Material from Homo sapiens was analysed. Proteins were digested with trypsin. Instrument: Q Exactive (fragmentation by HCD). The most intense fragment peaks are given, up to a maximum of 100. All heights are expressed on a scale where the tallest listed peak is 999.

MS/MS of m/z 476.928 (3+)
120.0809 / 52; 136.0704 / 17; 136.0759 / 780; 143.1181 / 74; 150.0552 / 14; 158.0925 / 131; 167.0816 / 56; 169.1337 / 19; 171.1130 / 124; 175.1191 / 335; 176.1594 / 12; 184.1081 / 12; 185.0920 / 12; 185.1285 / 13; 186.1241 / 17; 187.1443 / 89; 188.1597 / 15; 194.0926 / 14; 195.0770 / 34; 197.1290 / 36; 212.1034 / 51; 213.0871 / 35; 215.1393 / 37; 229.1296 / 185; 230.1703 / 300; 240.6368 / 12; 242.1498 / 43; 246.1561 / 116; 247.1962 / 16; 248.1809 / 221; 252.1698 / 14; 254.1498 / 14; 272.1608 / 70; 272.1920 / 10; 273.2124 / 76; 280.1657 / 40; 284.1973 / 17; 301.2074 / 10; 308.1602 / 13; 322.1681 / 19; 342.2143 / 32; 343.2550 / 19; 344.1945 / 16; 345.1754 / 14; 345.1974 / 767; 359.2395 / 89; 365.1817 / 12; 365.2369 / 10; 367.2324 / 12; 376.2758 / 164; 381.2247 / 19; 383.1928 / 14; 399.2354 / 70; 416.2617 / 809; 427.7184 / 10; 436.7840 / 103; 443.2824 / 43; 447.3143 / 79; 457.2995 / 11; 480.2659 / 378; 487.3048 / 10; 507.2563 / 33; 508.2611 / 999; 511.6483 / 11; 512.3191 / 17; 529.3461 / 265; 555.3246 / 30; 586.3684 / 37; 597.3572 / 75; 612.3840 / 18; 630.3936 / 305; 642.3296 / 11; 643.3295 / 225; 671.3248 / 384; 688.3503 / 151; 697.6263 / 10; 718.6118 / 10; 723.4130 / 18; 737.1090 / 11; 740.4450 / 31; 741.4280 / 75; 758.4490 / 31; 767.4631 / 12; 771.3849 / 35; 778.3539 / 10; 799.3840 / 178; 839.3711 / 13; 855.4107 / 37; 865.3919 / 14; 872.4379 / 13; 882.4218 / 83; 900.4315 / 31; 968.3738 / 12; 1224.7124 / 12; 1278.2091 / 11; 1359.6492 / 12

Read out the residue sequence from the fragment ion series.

The neutral mass of the precursor (m/z 476.928, 3+) is 1427.762 Da.

In the y series, reading runs from the C-terminus and begins at water plus a proton (19.018):
y1 175.1191: +156.1013 = R
y2 246.1561: +71.0370 = A
y3 359.2395: +113.0834 = L/I
y4 416.2617: +57.0222 = G
y5 529.3461: +113.0844 = L/I
y6 630.3936: +101.0475 = T
y7 758.4490: +128.0554 = Q
Mass difference, last y ion to MH+: 670.32 = a stretch of undetermined residues

The b series goes from the N-terminus, and its starting value is a proton (1.007):
b1 345.1974: +344.1901 = D with the terminal +229.16
b2 508.2611: +163.0637 = Y
b3 671.3248: +163.0637 = Y
b4 799.3840: +128.0592 = Q
b5 900.4315: +101.0475 = T

The assignment is [TMT6plex]-DYYQTLGLAR, and calculation gives its mass as 1427.761 Da. The mass differences alone cannot distinguish L from I.

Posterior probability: 0.99
Peak annotations:
imm. Y 136.08
internal LG-CO 143.12
y1-NH3 158.09
internal LG 171.11
y1 175.12
internal LA 185.13
internal TL-CO 187.14
internal TL-H2O 197.13
internal TL 215.14
y2-NH3 229.13
whole tag 230.17
internal GLA 242.15
y2 246.16
internal TLG-H2O 254.15
internal TLG 272.16
internal LGL 284.20
y3-NH3 342.21
b1 345.20
y3 359.24
y4-NH3 399.24
y4 416.26
a2 480.27
b2 508.26
y5-NH3 512.32
y5 529.35
y6-H2O 612.38
y6 630.39
a3 643.33
b3 671.32
y7-H2O 740.45
y7-NH3 741.43
y7 758.45
a4 771.38
b4 799.38
a5 872.44
b5-H2O 882.42
b5 900.43